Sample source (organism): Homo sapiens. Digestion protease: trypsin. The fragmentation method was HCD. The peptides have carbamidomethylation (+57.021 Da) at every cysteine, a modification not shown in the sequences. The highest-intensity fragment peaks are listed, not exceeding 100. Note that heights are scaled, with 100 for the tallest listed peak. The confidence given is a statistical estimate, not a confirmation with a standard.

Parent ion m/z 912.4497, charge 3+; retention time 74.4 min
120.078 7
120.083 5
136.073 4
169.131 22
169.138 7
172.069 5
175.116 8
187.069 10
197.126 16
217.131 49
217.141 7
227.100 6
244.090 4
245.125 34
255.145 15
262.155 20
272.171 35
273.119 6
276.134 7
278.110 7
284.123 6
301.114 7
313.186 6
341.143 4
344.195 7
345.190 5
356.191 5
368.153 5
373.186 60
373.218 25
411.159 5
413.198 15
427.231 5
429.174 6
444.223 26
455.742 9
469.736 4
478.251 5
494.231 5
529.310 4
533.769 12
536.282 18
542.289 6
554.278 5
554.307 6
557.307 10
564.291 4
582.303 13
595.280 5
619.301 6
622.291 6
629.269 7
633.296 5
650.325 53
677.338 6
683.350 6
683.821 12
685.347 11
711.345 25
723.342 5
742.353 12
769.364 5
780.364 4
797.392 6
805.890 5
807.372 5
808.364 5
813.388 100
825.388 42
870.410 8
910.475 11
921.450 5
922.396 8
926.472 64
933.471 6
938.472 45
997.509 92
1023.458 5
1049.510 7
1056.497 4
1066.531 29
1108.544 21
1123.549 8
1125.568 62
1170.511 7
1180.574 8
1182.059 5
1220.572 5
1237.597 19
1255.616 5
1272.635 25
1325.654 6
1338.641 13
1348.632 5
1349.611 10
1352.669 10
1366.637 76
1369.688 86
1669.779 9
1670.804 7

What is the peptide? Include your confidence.
PVFTHENIQGGGEPFQALYNYTPR
Estimated probability: 99%

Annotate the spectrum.
813.388 [y6], 997.509 [y8], 1369.688 [y11], 1366.637 [b13], 926.472 [y7], 1125.568 [y9], 373.186 [internal PFQ], 650.325 [y5], 938.472 [b8], 825.388 [b7], 272.171 [y2], 1066.531 [b9], 444.223 [internal PFQA], 711.345 [b6], 1272.635 [y10], 373.218 [y3], 169.131 [a2], 1108.544 [y9-NH3], 1237.597 [b12], 536.282 [y4], 197.126 [b2], 413.198 [b7 2+], 255.145 [y2-NH3], 582.303 [b5], 1338.641 [a13], 533.769 [b9 2+], 683.821 [b13 2+], 910.475 [a8], 685.347 [y11 2+], 557.307 [internal PFQAL], 1349.611 [b13-NH3], 1352.669 [y11-NH3], 1123.549 [b10], 1180.574 [b11], 175.116 [y1], 1049.510 [b9-NH3], 344.195 [b3], 276.134 [internal FQ], 301.114 [internal GGGE], 313.186 [internal QAL], 797.392 [a7], 284.123 [internal GEP], 554.307 [a5], 683.350 [a6], 619.301 [b12 2+], 1348.632 [b13-H2O], 808.364 [b7-NH3], 805.890 [b15 2+], 723.342 [b14-H2O 2+], 120.083 [Imm-F], 554.278 [y9-H2O 2+], 1182.059 [b21 2+], 427.231 [b4-H2O], 921.450 [b8-NH3], 368.153 [internal THE], 807.372 [b7-H2O], 633.296 [y5-NH3], 1220.572 [b12-NH3], 356.191 [y3-NH3], 1255.616 [y10-NH3], 564.291 [b5-H2O], 469.736 [b8 2+], 136.073 [Imm-Y], 341.143 [internal GGEP]

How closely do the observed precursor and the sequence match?
With a calculated m/z of 912.4453, the error comes to +4.9 ppm.

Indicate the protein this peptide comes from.
Sorbin and SH3 domain-containing protein 2 (SORBS2, O94875), residues 1032 to 1055.

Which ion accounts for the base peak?
The peak at m/z 813.388 belongs to y6, i.e. the last 6 residues (YNYTPR), charge 1+.